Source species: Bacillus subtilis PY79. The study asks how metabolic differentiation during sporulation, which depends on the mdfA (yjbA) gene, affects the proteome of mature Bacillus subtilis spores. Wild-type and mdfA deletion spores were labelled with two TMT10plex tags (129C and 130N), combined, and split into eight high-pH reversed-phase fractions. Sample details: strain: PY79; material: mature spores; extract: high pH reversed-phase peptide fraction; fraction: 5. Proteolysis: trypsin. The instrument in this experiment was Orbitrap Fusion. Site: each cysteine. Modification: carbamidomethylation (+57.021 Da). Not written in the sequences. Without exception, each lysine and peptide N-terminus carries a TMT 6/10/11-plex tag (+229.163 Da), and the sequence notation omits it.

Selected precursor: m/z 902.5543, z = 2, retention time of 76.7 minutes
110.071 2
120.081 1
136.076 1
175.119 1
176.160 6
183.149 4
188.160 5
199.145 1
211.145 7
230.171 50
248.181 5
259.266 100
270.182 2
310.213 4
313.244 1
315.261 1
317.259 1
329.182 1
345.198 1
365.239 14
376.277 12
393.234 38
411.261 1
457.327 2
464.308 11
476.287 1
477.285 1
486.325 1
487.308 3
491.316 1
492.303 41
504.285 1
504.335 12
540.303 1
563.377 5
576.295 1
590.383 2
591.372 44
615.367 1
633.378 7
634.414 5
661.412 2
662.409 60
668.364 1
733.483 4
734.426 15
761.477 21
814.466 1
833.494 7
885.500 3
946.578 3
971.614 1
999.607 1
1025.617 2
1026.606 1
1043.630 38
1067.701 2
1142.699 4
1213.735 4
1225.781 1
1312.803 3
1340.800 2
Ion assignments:
- 136.076: immonium Y
- 183.149: int(PL-CO)
- 199.145: int(VV)
- 211.145: int(PL)
- 230.171: whole tag
- 270.182: int(VVA)
- 310.213: int(VPL)
- 365.239: a1
- 376.277: y1
- 393.234: b1
- 411.261: int(PLVT)
- 464.308: a2
- 486.325: y2-H2O
- 487.308: y2-NH3
- 492.303: b2
- 504.335: y2
- 540.303: int(PLVTE)
- 563.377: a3
- 591.372: b3
- 615.367: y3-H2O
- 633.378: y3
- 634.414: a4
- 662.409: b4
- 668.364: int(PLVTEQ)
- 733.483: a5
- 734.426: y4
- 761.477: b5
- 833.494: y5
- 946.578: y6
- 971.614: b7
- 1025.617: y7-H2O
- 1026.606: y7-NH3
- 1043.630: y7
- 1142.699: y8
- 1213.735: y9
- 1312.803: y10
Candidates:
  YVVAVPLVTEQK (prob. 0.99)
Modifications: only the fixed ones; Chemical formula: C79[13C]8H144N16[15N]2O22; Intensity explained: 75%; Backbone bonds with an ion: 11 of 11; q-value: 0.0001; Protein match: Inosose isomerase (iolI, P42419); Protein positions: 100-111; Order not shown by the fragments: none